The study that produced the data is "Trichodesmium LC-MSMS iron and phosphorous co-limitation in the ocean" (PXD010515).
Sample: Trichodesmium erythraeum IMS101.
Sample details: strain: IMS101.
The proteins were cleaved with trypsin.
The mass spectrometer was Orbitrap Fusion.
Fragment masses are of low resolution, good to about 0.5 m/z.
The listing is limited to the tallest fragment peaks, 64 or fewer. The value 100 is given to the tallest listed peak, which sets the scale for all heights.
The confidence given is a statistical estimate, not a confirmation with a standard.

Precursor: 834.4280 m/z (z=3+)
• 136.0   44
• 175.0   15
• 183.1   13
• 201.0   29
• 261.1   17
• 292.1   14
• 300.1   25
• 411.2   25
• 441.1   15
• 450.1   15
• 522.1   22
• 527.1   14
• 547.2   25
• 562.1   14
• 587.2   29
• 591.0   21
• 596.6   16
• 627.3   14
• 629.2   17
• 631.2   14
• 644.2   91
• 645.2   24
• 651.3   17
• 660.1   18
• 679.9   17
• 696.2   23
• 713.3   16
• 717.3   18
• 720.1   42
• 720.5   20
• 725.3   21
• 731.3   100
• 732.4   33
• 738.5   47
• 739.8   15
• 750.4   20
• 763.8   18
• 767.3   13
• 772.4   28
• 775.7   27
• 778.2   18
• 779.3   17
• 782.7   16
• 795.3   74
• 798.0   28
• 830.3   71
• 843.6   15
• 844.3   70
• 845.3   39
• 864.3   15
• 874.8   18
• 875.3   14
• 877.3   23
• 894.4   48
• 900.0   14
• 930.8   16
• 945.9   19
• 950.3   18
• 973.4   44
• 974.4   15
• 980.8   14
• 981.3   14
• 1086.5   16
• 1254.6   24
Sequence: VPLSNNAVVYQDDLEISPGPAFR (prob. 0.90)
PTMs: none
Precursor error: +0.9 ppm
Share of listed intensity explained: 41%
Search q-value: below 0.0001
Residues whose order the peaks leave open: V1-A7, Y10-D13, G19-F22
Assignments: 731.3 y7, 644.2 y6, 795.3 b8, 844.3 y8, 894.4 b9, 973.4 y9, 136.0 immonium Y, 845.3 y8+i, 732.4 y7+i, 547.2 y5, 645.2 y6+i, 696.2 b7, 1086.5 y10, 175.0 y1, 974.4 y9+i, 292.1 b3-18